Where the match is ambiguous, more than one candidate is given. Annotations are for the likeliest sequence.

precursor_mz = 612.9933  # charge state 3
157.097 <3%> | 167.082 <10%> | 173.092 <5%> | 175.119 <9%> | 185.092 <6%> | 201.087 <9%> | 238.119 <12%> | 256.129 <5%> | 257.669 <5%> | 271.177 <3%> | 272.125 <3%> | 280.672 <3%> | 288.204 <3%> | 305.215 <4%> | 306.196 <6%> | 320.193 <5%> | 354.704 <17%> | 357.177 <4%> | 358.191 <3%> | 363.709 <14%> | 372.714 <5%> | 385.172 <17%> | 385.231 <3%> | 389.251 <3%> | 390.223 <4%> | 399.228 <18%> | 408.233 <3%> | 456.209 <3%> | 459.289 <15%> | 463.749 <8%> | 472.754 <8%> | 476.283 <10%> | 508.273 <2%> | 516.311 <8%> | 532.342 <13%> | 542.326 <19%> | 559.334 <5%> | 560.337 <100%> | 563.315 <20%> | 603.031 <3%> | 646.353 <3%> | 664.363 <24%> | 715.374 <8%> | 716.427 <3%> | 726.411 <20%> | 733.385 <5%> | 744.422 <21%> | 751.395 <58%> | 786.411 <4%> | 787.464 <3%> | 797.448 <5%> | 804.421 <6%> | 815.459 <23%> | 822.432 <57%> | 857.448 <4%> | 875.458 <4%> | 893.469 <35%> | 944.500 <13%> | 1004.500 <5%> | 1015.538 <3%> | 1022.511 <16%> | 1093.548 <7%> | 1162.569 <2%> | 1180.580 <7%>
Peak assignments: y1 +R 175.12; y2 +L 288.20; y3 +T 389.25; y4 +S 476.28; y5 +S 563.32; y6 +T 664.36; y7 +S 751.40; y8 +A 822.43; y9 +A 893.47; y10 +E 1022.51; y11 +A 1093.55; y12 +S 1180.58; b2 +[TMTpro]-PG 459.29; b3 +T 560.34; b5 +PS 744.42; b6 +A 815.46; b7 +E 944.50; b8 +A 1015.54; y2-NH3 271.18; y6-H2O 646.35; y7-H2O 733.39; y8-H2O 804.42; y9-H2O 875.46; y10-H2O 1004.50; y12-H2O 1162.57; b3-H2O 542.33; b5-H2O 726.41; b6-H2O 797.45; a3 532.34; a5 716.43; a6 787.46; internal PS-CO 157.10; internal PS-H2O 167.08; internal AE-CO 173.09; internal PS 185.09; internal AE 201.09; internal GTP-H2O 238.12; internal GTP 256.13; internal AEA 272.13; internal TPSA 357.18; internal PSAE 385.17; internal PSAEA 456.21; intact tag 305.22
Best match: [TMTpro]-PGTPSAEAASTSSTLR, very strong
Modifications: a TMTpro tag on the N-terminus
Formula: C70[13C]7H130N20[15N]2O29
Error: +1.7 ppm
Matched intensity: 81%
Organism: Mus musculus
Observed mass: 1835.958 Da

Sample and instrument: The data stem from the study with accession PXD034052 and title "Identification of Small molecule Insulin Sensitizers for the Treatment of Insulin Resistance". Sample: Mus musculus. Conditions of this sample: multiplex: pooled TMTpro-16plex channels of mixed experimental conditions. Protease: trypsin. Instrument: Orbitrap Eclipse; fragmentation: HCD.